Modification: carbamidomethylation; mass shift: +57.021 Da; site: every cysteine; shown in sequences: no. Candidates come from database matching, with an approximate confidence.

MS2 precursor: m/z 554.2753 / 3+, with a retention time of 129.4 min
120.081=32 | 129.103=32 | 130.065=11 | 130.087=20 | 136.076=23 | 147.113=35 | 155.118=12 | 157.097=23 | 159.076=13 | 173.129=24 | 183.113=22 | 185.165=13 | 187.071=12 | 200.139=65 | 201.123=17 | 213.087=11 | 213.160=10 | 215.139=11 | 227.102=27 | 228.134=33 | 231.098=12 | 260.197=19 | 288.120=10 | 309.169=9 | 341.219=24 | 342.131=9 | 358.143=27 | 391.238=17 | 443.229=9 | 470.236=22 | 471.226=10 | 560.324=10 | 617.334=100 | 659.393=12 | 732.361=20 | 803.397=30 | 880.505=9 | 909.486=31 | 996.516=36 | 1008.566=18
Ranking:
1) NLLTGETEADPEMIK [0.99]
Modified residues: none; Neutral mass: 1659.804 Da; Stretches of unproven order: N1-L2, T4-E8, P11-E12
Fragment annotation:
120.081=32 <?> | 129.103=32 <y1-H2O> | 130.065=11 <?> | 130.087=20 <y1-NH3> | 136.076=23 <?> | 147.113=35 <y1> | 155.118=12 <?> | 157.097=23 <?> | 159.076=13 <int(TG)> | 173.129=24 <?> | 183.113=22 <?> | 185.165=13 <?> | 187.071=12 <int(GE)> | 200.139=65 <a2> | 201.123=17 <?> | 213.087=11 <int(DP)> | 213.160=10 <?> | 215.139=11 <int(LT)> | 227.102=27 <int(PE)> | 228.134=33 <b2> | 231.098=12 <int(ET)> | 260.197=19 <y2> | 288.120=10 <int(TGE)> | 309.169=9 <y5++> | 341.219=24 <b3> | 342.131=9 <int(DPE)> | 358.143=27 <int(PEM)> | 391.238=17 <y3> | 443.229=9 <?> | 470.236=22 <?> | 471.226=10 <int(PEMI)> | 560.324=10 <?> | 617.334=100 <y5> | 659.393=12 <?> | 732.361=20 <y6> | 803.397=30 <y7> | 880.505=9 <?> | 909.486=31 <?> | 996.516=36 <?> | 1008.566=18 <?>

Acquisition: The sample was prepared from Homo sapiens. Recorded for this sample: material: cell line; strain: JHOS4. Protease: trypsin. Fragmented using HCD.